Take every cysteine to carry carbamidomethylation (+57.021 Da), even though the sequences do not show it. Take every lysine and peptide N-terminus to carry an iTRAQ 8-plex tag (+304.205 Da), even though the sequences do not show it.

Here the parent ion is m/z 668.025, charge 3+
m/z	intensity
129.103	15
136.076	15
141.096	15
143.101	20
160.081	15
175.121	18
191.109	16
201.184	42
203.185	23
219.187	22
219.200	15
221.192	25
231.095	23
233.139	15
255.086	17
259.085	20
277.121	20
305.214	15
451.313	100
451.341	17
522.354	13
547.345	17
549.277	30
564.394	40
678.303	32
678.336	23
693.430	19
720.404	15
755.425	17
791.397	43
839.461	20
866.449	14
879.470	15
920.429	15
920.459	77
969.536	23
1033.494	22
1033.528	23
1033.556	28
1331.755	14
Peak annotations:
y1	451.313
y2	564.394
y3	693.430
y5	969.536
b2	549.277
b3	678.336
b4	791.397
b5	920.459
b6	1033.528
Candidate sequences:
#1 DEEIELFEEIK [very high, 99%]
Elemental formula: C76[13C]14H144N18[15N]2O30 | Theoretical neutral mass: 2001.0768 Da | Intensity explained: 39% | Backbone bonds with an ion: 8 of 10 | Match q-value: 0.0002 | Stretches of unproven order: D1-E2, F7-E8

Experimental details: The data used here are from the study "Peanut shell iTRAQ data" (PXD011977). In terms of species, the sample is from Arachis hypogaea. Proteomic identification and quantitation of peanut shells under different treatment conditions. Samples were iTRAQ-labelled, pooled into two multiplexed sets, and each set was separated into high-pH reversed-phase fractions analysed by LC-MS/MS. Conditions of this sample: run type: fraction series; material: shell; extract: high-pH reversed-phase peptide fraction; itraq channels: mixed treatment conditions. Digestion protease: trypsin. Analysis was carried out on TripleTOF 5600.